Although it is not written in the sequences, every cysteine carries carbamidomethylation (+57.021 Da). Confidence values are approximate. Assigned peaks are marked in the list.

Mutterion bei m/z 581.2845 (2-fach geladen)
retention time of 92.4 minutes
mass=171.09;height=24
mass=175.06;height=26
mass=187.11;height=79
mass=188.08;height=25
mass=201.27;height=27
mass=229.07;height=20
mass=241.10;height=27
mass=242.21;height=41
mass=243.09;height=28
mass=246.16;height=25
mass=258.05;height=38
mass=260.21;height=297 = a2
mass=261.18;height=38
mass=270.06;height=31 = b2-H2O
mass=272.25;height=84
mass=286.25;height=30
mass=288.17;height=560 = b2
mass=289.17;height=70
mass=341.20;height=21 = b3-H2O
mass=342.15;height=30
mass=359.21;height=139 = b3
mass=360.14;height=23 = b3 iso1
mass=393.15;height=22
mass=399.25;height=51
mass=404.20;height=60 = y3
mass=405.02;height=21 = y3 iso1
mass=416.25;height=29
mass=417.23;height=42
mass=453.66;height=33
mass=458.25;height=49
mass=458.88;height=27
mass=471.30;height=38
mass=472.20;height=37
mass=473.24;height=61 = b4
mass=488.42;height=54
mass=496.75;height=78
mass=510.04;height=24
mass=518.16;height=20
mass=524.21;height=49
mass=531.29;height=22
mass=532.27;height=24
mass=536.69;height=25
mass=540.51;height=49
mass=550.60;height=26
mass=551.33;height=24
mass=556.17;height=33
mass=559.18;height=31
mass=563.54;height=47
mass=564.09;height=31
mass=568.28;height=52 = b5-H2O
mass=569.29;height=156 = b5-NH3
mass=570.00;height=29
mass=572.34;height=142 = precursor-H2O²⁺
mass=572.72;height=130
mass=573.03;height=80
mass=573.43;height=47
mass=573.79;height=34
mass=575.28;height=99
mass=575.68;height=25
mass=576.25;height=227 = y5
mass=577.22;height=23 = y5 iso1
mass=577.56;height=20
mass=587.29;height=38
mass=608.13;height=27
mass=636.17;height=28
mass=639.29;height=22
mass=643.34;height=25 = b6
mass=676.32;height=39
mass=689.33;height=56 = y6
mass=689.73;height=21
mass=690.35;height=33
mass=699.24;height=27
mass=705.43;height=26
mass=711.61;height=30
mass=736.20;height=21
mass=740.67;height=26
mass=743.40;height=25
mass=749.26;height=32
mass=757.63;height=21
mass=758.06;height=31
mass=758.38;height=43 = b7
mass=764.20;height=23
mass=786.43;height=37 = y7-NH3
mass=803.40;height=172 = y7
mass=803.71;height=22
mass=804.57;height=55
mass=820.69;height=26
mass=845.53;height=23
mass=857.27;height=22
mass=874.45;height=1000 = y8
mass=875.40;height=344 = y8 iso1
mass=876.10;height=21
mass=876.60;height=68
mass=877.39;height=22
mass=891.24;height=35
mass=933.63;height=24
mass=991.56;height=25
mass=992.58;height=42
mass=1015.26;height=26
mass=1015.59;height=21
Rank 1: TWANLGDWAK (0.99)
Modified residues: none; Error: -6.0 ppm; Matched intensity: 55%; Bonds covered: 6 of 9; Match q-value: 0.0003; Protein match: N-acylglucosamine 2-epimerase (AB1Y20_012223, A0AB34IQM0); Position in protein: 333-342; Protein's organism: Prymnesium parvum; Stretches of unproven order: T1-W2, W8-K10

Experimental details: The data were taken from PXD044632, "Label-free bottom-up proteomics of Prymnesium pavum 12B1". The analysed material came from Prymnesium parvum. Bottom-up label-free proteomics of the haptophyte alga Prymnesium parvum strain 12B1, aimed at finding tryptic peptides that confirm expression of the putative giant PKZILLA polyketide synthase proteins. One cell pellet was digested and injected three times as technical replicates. The digesting enzyme was trypsin. Fragment spectra were generated by CID and measured on Orbitrap Fusion. MS2 resolution: low (0.5 m/z tolerance).